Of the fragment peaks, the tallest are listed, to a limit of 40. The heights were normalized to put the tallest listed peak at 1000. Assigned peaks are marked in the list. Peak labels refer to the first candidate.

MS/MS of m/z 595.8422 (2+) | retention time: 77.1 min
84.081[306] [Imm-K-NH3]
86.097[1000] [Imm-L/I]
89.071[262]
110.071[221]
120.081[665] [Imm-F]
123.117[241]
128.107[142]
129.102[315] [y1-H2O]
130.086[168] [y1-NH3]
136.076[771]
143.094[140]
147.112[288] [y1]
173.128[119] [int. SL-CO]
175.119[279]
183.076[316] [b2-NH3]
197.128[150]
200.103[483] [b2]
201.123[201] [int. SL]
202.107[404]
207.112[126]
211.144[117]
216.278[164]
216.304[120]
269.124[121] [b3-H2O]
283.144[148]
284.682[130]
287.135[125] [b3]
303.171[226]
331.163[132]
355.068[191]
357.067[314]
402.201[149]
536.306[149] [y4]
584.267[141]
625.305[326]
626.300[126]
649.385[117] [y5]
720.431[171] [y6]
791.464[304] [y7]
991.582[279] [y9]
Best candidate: AQSLAALFLEK
Confidence: 0.99
Molecular formula: C55H91N13O16 | Calculated monoisotopic mass: 1189.6707 Da | Error: -0.7 ppm | Matched intensity: 51% | From protein: ATP-binding cassette sub-family G member 8 (Abcg8, Q9DBM0) | Protein positions: 343-353 | Observed mass: 1189.670 Da | Stretches of unproven order: A1-Q2, F8-E10

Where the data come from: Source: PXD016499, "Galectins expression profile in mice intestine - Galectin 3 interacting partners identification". The sample was obtained from Mus musculus. The sample: strain: C57BL/6; material: jejunum enterocytes. Peptides were generated by digestion with trypsin. Which fragmentation method? HCD.